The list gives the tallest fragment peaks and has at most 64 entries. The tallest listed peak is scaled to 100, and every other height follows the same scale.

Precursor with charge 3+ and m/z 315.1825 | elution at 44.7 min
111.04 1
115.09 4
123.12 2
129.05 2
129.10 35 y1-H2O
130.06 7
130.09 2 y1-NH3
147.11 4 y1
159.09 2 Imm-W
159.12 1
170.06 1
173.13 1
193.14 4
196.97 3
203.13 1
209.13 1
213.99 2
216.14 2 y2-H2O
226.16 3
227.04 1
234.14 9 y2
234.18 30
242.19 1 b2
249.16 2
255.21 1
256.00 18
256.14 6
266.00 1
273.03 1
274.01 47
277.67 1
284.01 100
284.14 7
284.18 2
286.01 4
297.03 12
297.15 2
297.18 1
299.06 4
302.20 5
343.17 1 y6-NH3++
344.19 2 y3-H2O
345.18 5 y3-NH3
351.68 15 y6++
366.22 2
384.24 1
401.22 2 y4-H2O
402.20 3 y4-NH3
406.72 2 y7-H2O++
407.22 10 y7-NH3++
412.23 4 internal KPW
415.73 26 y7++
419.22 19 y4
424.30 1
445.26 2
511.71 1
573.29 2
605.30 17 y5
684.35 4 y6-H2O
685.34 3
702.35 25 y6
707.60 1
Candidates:
1. LKPWGQSK | 0.99
Formula: C44H70N12O11 | Error: -3.2 ppm | Explained intensity: 39% | Backbone bonds with an ion: 6 of 7 | Source protein: Nucleolar and spindle-associated protein 1 (NUSAP1, Q9BXS6) | Protein positions: 377-384 | Residues the ladder does not order: G5-Q6

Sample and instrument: The material is from Homo sapiens. Digest: trypsin. Spectra were acquired by HCD fragmentation.